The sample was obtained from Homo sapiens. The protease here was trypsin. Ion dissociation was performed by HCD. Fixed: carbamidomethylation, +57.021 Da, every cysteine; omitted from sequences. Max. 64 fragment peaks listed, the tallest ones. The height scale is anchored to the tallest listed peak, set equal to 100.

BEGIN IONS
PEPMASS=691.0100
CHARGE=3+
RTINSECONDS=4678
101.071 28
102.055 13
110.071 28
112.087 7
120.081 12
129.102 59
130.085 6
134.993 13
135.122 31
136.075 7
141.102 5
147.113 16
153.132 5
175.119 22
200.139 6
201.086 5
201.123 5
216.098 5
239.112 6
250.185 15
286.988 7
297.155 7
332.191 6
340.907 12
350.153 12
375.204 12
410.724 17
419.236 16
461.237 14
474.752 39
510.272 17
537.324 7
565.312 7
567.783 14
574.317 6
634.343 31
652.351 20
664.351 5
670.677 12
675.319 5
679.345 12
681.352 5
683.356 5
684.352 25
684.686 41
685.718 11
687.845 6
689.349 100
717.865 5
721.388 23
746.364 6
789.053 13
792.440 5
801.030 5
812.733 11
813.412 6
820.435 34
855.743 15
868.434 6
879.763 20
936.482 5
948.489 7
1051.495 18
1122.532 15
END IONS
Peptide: THRGLSPAQADSQFLENAK picked at isotope +1 [probable]
Modified residues: none
Elemental formula: C88H140N28O30
Calculated monoisotopic mass: 2069.0290 Da
Bonds covered: 13 of 18
Organism: Homo sapiens
Measured neutral mass: 2070.008 Da (M+1 peak)
Fragment assignments:
- 147.113: y1
- 332.191: y3
- 461.237: y4
- 574.317: y5
- 721.388: y6
- 936.482: y8
- 1051.495: y9
- 1122.532: y10
- 239.112: b2
- 565.312: b5
- 652.351: b6
- 375.204: b7²⁺
- 820.435: b8
- 410.724: b8²⁺
- 948.489: b9
- 474.752: b9²⁺
- 510.272: b10²⁺
- 567.783: b11²⁺
- 675.319: b13²⁺
- 129.102: y1-H2O
- 130.085: y1-NH3
- 200.139: y2-H2O
- 201.123: y2-NH3
- 634.343: b6-H2O
- 537.324: a5
- 792.440: a8
- 684.686: prec-H2O³⁺
- 216.098: internal SQ
- 297.155: internal PAQ
- 101.071: imm. Q
- 102.055: imm. E
- 110.071: imm. H
- 112.087: imm. R-NH3
- 120.081: imm. F